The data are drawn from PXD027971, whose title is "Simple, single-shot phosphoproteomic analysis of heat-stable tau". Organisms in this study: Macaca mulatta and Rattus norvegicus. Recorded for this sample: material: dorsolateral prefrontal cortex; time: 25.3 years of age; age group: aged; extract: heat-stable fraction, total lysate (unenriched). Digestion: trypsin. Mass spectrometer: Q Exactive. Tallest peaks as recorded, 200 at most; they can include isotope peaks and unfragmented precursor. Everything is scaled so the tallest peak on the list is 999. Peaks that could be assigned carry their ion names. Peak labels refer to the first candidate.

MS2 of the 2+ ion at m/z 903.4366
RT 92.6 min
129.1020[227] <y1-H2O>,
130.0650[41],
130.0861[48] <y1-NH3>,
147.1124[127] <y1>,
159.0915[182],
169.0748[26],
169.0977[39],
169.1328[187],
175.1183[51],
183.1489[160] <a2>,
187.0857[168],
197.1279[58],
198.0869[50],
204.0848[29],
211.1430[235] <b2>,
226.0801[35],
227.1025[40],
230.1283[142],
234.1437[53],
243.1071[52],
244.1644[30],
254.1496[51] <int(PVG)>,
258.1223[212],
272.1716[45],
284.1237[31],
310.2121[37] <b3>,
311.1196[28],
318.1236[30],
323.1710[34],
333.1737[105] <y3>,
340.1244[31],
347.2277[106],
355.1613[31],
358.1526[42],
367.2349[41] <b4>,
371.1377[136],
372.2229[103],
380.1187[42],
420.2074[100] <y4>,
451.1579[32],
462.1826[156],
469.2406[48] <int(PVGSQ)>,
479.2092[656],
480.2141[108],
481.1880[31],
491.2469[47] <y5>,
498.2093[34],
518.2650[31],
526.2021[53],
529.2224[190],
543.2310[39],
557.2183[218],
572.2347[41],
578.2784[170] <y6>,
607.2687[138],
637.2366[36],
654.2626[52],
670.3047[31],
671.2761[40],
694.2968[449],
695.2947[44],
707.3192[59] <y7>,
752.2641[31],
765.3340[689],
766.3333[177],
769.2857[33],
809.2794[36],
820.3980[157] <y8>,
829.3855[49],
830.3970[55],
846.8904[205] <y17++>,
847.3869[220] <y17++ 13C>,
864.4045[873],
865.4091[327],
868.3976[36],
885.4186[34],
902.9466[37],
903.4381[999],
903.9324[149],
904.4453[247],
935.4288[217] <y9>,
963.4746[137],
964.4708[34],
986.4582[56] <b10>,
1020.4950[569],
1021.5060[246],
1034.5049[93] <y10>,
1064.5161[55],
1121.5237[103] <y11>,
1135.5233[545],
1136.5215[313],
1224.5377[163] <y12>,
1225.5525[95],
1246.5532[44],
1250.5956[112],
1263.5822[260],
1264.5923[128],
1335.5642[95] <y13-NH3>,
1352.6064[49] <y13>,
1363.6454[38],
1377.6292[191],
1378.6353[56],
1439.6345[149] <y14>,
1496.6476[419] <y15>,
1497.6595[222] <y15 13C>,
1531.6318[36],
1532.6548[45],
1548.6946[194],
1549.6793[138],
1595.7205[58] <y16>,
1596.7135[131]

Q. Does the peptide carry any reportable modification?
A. Modifications to report: none.

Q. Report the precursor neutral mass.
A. 1804.859 Da = 2 × (m/z − 1.00728).

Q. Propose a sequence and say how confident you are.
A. {"LPVGSQCSVDLESASGEK": "99%"}

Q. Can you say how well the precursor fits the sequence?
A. Theoretical m/z = 903.4329, thus error = +4.1 ppm.